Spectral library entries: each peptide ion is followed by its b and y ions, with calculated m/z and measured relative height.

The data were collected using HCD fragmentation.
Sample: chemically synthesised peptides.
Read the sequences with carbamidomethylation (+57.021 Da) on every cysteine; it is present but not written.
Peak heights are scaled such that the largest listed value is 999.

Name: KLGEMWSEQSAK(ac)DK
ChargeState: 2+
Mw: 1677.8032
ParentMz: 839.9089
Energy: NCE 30
peaks:
  147.113: 366  # y1
  242.186: 211  # b2
  262.140: 521  # y2
  299.208: 56  # b3
  428.250: 197  # b4
  432.245: 689  # y3
  503.282: 310  # y4
  559.291: 239  # b5
  590.314: 493  # y5
  718.373: 295  # y6
  745.370: 295  # b6
  766.856: 42  # b13²⁺
  832.402: 211  # b7
  847.416: 338  # y7
  934.448: 999  # y8
  961.445: 169  # b8
  1089.503: 70  # b9
  1120.527: 886  # y9
  1176.535: 70  # b10
  1247.573: 225  # b11
  1251.567: 479  # y10
  1380.610: 70  # y11
  1417.678: 169  # b12
  1437.631: 689  # y12
  1532.705: 169  # b13
  1550.716: 338  # y13

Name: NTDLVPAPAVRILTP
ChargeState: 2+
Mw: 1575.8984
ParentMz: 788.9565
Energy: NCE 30
peaks:
  116.071: 30  # y1
  216.098: 180  # b2
  217.118: 30  # y2
  331.125: 280  # b3
  433.777: 20  # y8²⁺
  444.209: 330  # b4
  517.821: 10  # y10²⁺
  543.277: 90  # b5
  599.388: 10  # y5
  866.546: 70  # y8
  937.583: 40  # y9
  1034.636: 999  # y10
  1133.704: 60  # y11
  1360.795: 20  # b13
  1361.815: 20  # y13
  1461.842: 20  # b14

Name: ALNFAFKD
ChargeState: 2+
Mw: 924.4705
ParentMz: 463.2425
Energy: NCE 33
peaks:
  134.045: 94  # y1
  185.128: 749  # b2
  262.140: 958  # y2
  299.171: 291  # b3
  409.208: 749  # y3
  446.240: 52  # b4
  480.245: 666  # y4
  517.277: 42  # b5
  627.314: 458  # y5
  741.357: 999  # y6
  854.441: 114  # y7

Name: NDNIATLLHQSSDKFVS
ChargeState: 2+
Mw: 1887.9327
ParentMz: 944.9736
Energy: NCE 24
peaks:
  230.077: 77  # b2
  344.120: 115  # b3
  457.204: 115  # b4
  480.282: 38  # y4
  528.241: 38  # b5
  742.373: 38  # b7
  769.373: 154  # y7
  830.439: 77  # y15²⁺
  842.918: 577  # b15²⁺
  855.457: 38  # b8
  892.452: 999  # b16²⁺
  992.516: 38  # b9
  1034.490: 115  # y9
  1147.574: 77  # y10
  1361.706: 38  # y12
  1409.666: 38  # b13
  1432.743: 77  # y13

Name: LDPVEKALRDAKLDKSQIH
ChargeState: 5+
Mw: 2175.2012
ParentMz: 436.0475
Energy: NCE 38
peaks:
  156.077: 999  # y1
  229.118: 130  # b2
  269.161: 120  # y2
  306.677: 30  # y5²⁺
  326.171: 30  # b3
  364.190: 20  # y6²⁺
  397.219: 20  # y3
  420.732: 30  # y7²⁺
  446.258: 10  # b12³⁺
  484.251: 110  # y4
  484.780: 10  # y8²⁺
  498.951: 10  # y13³⁺
  520.298: 30  # y9²⁺
  541.649: 20  # y14³⁺
  584.664: 20  # y15³⁺
  612.346: 70  # y5
  617.686: 20  # y16³⁺
  668.883: 20  # b12²⁺
  688.380: 10  # y18³⁺
  727.373: 50  # y6
  747.923: 30  # y13²⁺
  811.970: 20  # y14²⁺
  840.457: 30  # y7
  876.492: 10  # y15²⁺

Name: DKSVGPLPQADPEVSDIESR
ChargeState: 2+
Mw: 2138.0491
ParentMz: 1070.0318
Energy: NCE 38
peaks:
  175.119: 50  # y1
  244.129: 80  # b2
  262.151: 150  # y2
  331.161: 60  # b3
  391.194: 20  # y3
  430.230: 30  # b4
  487.251: 30  # b5
  504.278: 230  # y4
  619.305: 30  # y5
  697.388: 50  # b7
  706.337: 80  # y6
  721.842: 70  # y13²⁺
  805.405: 80  # y7
  934.448: 10  # y8
  1031.500: 999  # y9
  1108.563: 20  # b11
  1146.527: 60  # y10
  1217.564: 70  # y11
  1345.623: 20  # y12
  1442.676: 200  # y13